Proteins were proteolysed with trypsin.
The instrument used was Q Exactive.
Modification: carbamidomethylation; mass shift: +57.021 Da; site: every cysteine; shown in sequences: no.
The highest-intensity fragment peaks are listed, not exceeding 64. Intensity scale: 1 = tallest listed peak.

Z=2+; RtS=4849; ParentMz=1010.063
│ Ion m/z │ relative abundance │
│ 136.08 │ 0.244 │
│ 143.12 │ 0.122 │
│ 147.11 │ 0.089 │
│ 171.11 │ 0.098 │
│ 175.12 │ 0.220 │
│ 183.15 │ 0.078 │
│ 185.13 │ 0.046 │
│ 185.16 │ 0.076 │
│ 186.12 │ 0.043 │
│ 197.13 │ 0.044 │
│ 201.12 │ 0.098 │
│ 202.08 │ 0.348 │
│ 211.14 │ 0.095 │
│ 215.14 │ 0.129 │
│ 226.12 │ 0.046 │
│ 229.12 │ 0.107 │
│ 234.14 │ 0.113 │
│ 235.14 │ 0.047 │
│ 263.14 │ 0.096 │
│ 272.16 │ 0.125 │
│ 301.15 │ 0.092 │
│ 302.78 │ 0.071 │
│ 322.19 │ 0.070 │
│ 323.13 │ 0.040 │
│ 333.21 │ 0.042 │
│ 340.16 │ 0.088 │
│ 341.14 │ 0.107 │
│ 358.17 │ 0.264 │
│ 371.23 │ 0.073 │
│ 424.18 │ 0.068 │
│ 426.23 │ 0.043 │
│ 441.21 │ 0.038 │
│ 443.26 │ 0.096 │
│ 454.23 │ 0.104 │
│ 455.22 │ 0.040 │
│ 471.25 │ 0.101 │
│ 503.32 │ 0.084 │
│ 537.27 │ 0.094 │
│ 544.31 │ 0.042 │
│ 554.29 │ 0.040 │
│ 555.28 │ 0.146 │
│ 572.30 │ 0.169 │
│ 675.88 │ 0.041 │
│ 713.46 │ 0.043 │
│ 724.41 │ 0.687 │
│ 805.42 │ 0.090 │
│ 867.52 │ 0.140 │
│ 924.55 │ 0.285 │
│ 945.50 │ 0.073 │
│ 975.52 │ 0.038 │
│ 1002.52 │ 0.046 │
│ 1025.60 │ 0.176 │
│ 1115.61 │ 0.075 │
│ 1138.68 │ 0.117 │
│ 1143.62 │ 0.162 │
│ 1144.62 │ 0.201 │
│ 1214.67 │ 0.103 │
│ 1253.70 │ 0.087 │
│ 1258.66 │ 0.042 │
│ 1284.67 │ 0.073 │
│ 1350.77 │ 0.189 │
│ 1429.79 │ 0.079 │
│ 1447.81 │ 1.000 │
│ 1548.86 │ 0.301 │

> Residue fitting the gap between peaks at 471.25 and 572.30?
Observed difference: 101.05. Matching residue: threonine (T). Residue mass: 101.05.

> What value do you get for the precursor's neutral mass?
A neutral mass of 2018.111 Da follows from (m/z − 1.00728) × 2.

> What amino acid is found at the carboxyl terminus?
Lysine (K)

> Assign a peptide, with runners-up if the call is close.
#1 SNVGITPPDITGPGPLGLVSK [99%]

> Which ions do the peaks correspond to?
int(GI-CO) = 143.12; y_1 = 147.11; int(GI) = 171.11; int(PL-CO) = 183.15; int(IT-H2O) = 197.13; int(DI-CO) = 201.12; b_2 = 202.08; int(PL) = 211.14; int(IT) = 215.14; int(DI) = 229.12; y_2 = 234.14; int(GIT) = 272.16; b_3 = 301.15; y_3 = 333.21; b_4-H2O = 340.16; b_4-NH3 = 341.14; b_4 = 358.17; int(VGIT) = 371.23; a_5 = 443.26; b_5-NH3 = 454.23; b_5 = 471.25; y_5 = 503.32; a_6 = 544.31; b_6-H2O = 554.29; b_6-NH3 = 555.28; b_6 = 572.30; y_14(2+) = 675.88; y_7 = 713.46; y_15(2+) = 724.41; y_9 = 867.52; y_10 = 924.55; y_11 = 1025.60; y_12 = 1138.68; y_13 = 1253.70; y_14 = 1350.77; y_15-H2O = 1429.79; y_15 = 1447.81; y_16 = 1548.86

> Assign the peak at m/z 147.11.
Ion: y_1. m/z: 147.11. Corresponds to the last residue (K), charge 1+.